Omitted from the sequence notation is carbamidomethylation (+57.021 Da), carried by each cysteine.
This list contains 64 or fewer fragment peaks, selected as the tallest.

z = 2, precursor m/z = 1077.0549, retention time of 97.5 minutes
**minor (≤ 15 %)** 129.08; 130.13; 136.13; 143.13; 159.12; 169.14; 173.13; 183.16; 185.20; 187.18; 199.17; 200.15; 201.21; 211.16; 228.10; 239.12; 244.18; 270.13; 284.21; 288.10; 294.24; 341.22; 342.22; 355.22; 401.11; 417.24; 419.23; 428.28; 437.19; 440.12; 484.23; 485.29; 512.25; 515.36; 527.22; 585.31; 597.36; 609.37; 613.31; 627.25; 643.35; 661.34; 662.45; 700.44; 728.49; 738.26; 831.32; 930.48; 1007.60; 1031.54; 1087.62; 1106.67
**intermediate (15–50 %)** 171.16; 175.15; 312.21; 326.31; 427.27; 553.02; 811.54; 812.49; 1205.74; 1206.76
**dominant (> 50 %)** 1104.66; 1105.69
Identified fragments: 175.15 -> y1 +R, 288.10 -> y2 +I, 515.36 -> y5 +GLG, 643.35 -> y6 +Q, 811.54 -> y8 +PA, 1007.60 -> y10 +PV, 1104.66 -> y11 +P, 553.02 -> y11++, 1205.74 -> y12 +T, 199.17 -> b2 +TP, 312.21 -> b3 +I, 427.27 -> b4 +D, 613.31 -> b5 +W, 728.49 -> b6 +D, 270.13 -> y2-H2O, 1087.62 -> y11-NH3, 294.24 -> b3-H2O, 930.48 -> b8-H2O, 1031.54 -> b9-H2O, 171.16 -> a2, 284.21 -> a3, 585.31 -> a5, 700.44 -> a6, 136.13 -> immonium Y, 159.12 -> immonium W, 428.28 -> b4 isotope, 812.49 -> y8 isotope, 1105.69 -> y11 isotope, 1206.76 -> y12 isotope
Sequence: TPIDWDGYTPPVPAQGLGIR (very high)
Chemical formula: C99H149N25O29
Calculated mass: 2152.0953 Da
Bonds covered: 13 of 19
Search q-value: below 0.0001
Protein: Methionine synthase (metH, A0QZX6)
Position in protein: 929-948
Protein's organism: Mycolicibacterium smegmatis
Precursor neutral mass: 2152.095 Da

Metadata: The material is from Mycolicibacterium smegmatis. Proteins were subjected to digestion with trypsin. For these measurements the instrument was Orbitrap Fusion. Fragment tolerance: 0.5 m/z.